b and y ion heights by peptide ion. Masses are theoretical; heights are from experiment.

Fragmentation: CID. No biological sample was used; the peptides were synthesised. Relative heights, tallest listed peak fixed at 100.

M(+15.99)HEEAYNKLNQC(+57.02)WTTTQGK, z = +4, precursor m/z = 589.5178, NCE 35
    m_z 204.134 | intensity 3 | label y(2)
    m_z 217.124 | intensity 3 | label y(4)++
    m_z 272.097 | intensity 6 | label b(4)++
    m_z 285.102 | intensity 1 | label b(2)
    m_z 307.616 | intensity 1 | label b(5)++
    m_z 318.172 | intensity 7 | label y(6)++
    m_z 332.193 | intensity 6 | label y(3)
    m_z 340.480 | intensity 2 | label b(8)+++
    m_z 389.147 | intensity 6 | label b(6)++
    m_z 411.211 | intensity 10 | label y(7)++
    m_z 414.144 | intensity 4 | label b(3)
    m_z 416.189 | intensity 5 | label b(10)+++
    m_z 433.241 | intensity 14 | label y(4)
    m_z 446.169 | intensity 4 | label b(7)++
    m_z 491.227 | intensity 10 | label y(8)++
    m_z 510.216 | intensity 39 | label b(8)++
    m_z 512.219 | intensity 33 | label b(12)+++
    m_z 534.288 | intensity 42 | label y(5)
    m_z 543.187 | intensity 20 | label b(4)
    m_z 555.256 | intensity 8 | label y(9)++
    m_z 574.245 | intensity 63 | label b(13)+++
    m_z 607.928 | intensity 25 | label b(14)+++
    m_z 614.224 | intensity 8 | label b(5)
    m_z 623.780 | intensity 13 | label b(10)++
    m_z 635.336 | intensity 74 | label y(6)
    m_z 641.610 | intensity 4 | label b(15)+++
    m_z 647.976 | intensity 2 | label y(16)+++
    m_z 668.819 | intensity 5 | label y(11)++
    m_z 675.293 | intensity 5 | label b(16)+++
    m_z 687.809 | intensity 26 | label b(11)++
    m_z 690.990 | intensity 2 | label y(17)+++
    m_z 717.979 | intensity 7 | label b(17)+++
    m_z 736.676 | intensity 100 | label y(18)+++
    m_z 736.986 | intensity 100 | label b(18)+++
    m_z 767.824 | intensity 63 | label b(12)++
    m_z 777.287 | intensity 4 | label b(6)
    m_z 789.888 | intensity 20 | label y(13)++
    m_z 821.415 | intensity 21 | label y(7)
    m_z 860.864 | intensity 26 | label b(13)++
    m_z 871.420 | intensity 1 | label y(14)++
    m_z 891.330 | intensity 2 | label b(7)
    m_z 911.388 | intensity 3 | label b(14)++
    m_z 961.912 | intensity 4 | label b(15)++
    m_z 971.460 | intensity 2 | label y(16)++
    m_z 981.446 | intensity 4 | label y(8)
    m_z 1012.435 | intensity 1 | label b(16)++
    m_z 1019.425 | intensity 1 | label b(8)
    m_z 1035.981 | intensity 1 | label y(17)++
    m_z 1076.465 | intensity 1 | label b(17)++

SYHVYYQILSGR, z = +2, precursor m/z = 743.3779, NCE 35
    m_z 232.140 | intensity 2 | label y(2)
    m_z 251.103 | intensity 1 | label b(2)
    m_z 319.172 | intensity 9 | label y(3)
    m_z 337.203 | intensity 1 | label y(6)++
    m_z 388.162 | intensity 34 | label b(3)
    m_z 407.182 | intensity 1 | label b(6)++
    m_z 418.735 | intensity 1 | label y(7)++
    m_z 432.257 | intensity 9 | label y(4)
    m_z 471.211 | intensity 1 | label b(7)++
    m_z 487.230 | intensity 27 | label b(4)
    m_z 500.267 | intensity 1 | label y(8)++
    m_z 527.753 | intensity 1 | label b(8)++
    m_z 545.341 | intensity 9 | label y(5)
    m_z 549.801 | intensity 1 | label y(9)++
    m_z 584.295 | intensity 1 | label b(9)++
    m_z 618.330 | intensity 100 | label y(10)++
    m_z 627.811 | intensity 1 | label b(10)++
    m_z 650.293 | intensity 17 | label b(5)
    m_z 656.322 | intensity 1 | label b(11)++
    m_z 673.399 | intensity 14 | label y(6)
    m_z 699.862 | intensity 4 | label y(11)++
    m_z 813.357 | intensity 9 | label b(6)
    m_z 836.462 | intensity 35 | label y(7)
    m_z 941.415 | intensity 6 | label b(7)
    m_z 999.526 | intensity 97 | label y(8)
    m_z 1054.499 | intensity 9 | label b(8)
    m_z 1098.594 | intensity 43 | label y(9)
    m_z 1167.583 | intensity 11 | label b(9)
    m_z 1235.653 | intensity 3 | label y(10)
    m_z 1254.615 | intensity 4 | label b(10)
    m_z 1311.637 | intensity 2 | label b(11)
    m_z 1398.716 | intensity 1 | label y(11)

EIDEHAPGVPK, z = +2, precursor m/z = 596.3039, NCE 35
    m_z 243.134 | intensity 1 | label b(2)
    m_z 244.166 | intensity 59 | label y(2)
    m_z 249.158 | intensity 1 | label y(5)++
    m_z 343.234 | intensity 1 | label y(3)
    m_z 353.206 | intensity 7 | label y(7)++
    m_z 358.161 | intensity 2 | label b(3)
    m_z 396.680 | intensity 1 | label b(7)++
    m_z 400.255 | intensity 3 | label y(4)
    m_z 417.727 | intensity 11 | label y(8)++
    m_z 474.725 | intensity 1 | label b(9)++
    m_z 475.241 | intensity 37 | label y(9)++
    m_z 487.203 | intensity 4 | label b(4)
    m_z 497.308 | intensity 61 | label y(5)
    m_z 523.251 | intensity 3 | label b(10)++
    m_z 531.783 | intensity 15 | label y(10)++
    m_z 568.345 | intensity 34 | label y(6)
    m_z 624.262 | intensity 16 | label b(5)
    m_z 695.299 | intensity 42 | label b(6)
    m_z 705.404 | intensity 26 | label y(7)
    m_z 792.352 | intensity 2 | label b(7)
    m_z 834.447 | intensity 12 | label y(8)
    m_z 849.374 | intensity 2 | label b(8)
    m_z 948.442 | intensity 100 | label b(9)
    m_z 949.474 | intensity 45 | label y(9)
    m_z 1045.495 | intensity 2 | label b(10)

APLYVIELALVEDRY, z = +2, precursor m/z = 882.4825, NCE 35
    m_z 282.181 | intensity 1 | label b(3)
    m_z 338.182 | intensity 6 | label y(2)
    m_z 433.224 | intensity 1 | label y(7)++
    m_z 445.245 | intensity 9 | label b(4)
    m_z 453.209 | intensity 11 | label y(3)
    m_z 544.313 | intensity 15 | label b(5)
    m_z 554.288 | intensity 1 | label y(9)++
    m_z 582.252 | intensity 40 | label y(4)
    m_z 657.397 | intensity 14 | label b(6)
    m_z 660.364 | intensity 1 | label y(11)++
    m_z 681.320 | intensity 43 | label y(5)
    m_z 786.440 | intensity 17 | label b(7)
    m_z 791.946 | intensity 100 | label b(14)++
    m_z 794.404 | intensity 50 | label y(6)
    m_z 798.438 | intensity 1 | label y(13)++
    m_z 846.964 | intensity 3 | label y(14)++
    m_z 865.441 | intensity 42 | label y(7)
    m_z 899.524 | intensity 22 | label b(8)
    m_z 970.561 | intensity 35 | label b(9)
    m_z 978.525 | intensity 30 | label y(8)
    m_z 1083.645 | intensity 28 | label b(10)
    m_z 1107.568 | intensity 36 | label y(9)
    m_z 1182.713 | intensity 22 | label b(11)
    m_z 1220.652 | intensity 47 | label y(10)
    m_z 1311.756 | intensity 5 | label b(12)
    m_z 1319.721 | intensity 22 | label y(11)
    m_z 1426.783 | intensity 2 | label b(13)
    m_z 1482.784 | intensity 9 | label y(12)
    m_z 1582.884 | intensity 1 | label b(14)
    m_z 1595.868 | intensity 2 | label y(13)
    m_z 1692.921 | intensity 1 | label y(14)

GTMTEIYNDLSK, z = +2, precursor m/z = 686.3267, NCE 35
    m_z 234.145 | intensity 9 | label y(2)
    m_z 290.117 | intensity 1 | label b(3)
    m_z 347.229 | intensity 6 | label y(3)
    m_z 391.165 | intensity 10 | label b(4)
    m_z 462.256 | intensity 13 | label y(4)
    m_z 491.248 | intensity 1 | label y(8)++
    m_z 520.207 | intensity 18 | label b(5)
    m_z 541.772 | intensity 3 | label y(9)++
    m_z 576.299 | intensity 40 | label y(5)
    m_z 607.292 | intensity 33 | label y(10)++
    m_z 633.291 | intensity 39 | label b(6)
    m_z 657.816 | intensity 4 | label y(11)++
    m_z 739.362 | intensity 100 | label y(6)
    m_z 796.355 | intensity 19 | label b(7)
    m_z 852.446 | intensity 78 | label y(7)
    m_z 910.398 | intensity 7 | label b(8)
    m_z 981.489 | intensity 34 | label y(8)
    m_z 1025.424 | intensity 5 | label b(9)
    m_z 1082.536 | intensity 25 | label y(9)
    m_z 1138.509 | intensity 17 | label b(10)
    m_z 1213.577 | intensity 4 | label y(10)
    m_z 1225.541 | intensity 6 | label b(11)

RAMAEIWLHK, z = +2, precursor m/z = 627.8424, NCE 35
    m_z 228.146 | intensity 1 | label b(2)
    m_z 280.136 | intensity 1 | label b(5)++
    m_z 284.172 | intensity 9 | label y(2)
    m_z 336.679 | intensity 1 | label b(6)++
    m_z 359.186 | intensity 3 | label b(3)
    m_z 397.256 | intensity 5 | label y(3)
    m_z 413.235 | intensity 1 | label y(6)++
    m_z 429.718 | intensity 6 | label b(7)++
    m_z 430.223 | intensity 6 | label b(4)
    m_z 486.260 | intensity 2 | label b(8)++
    m_z 514.273 | intensity 4 | label y(8)++
    m_z 554.790 | intensity 32 | label b(9)++
    m_z 559.266 | intensity 13 | label b(5)
    m_z 583.335 | intensity 9 | label y(4)
    m_z 672.350 | intensity 14 | label b(6)
    m_z 696.419 | intensity 7 | label y(5)
    m_z 825.462 | intensity 1 | label y(6)
    m_z 858.429 | intensity 27 | label b(7)
    m_z 896.499 | intensity 1 | label y(7)
    m_z 971.513 | intensity 100 | label b(8)
    m_z 1027.539 | intensity 1 | label y(8)
    m_z 1098.576 | intensity 2 | label y(9)
    m_z 1108.572 | intensity 13 | label b(9)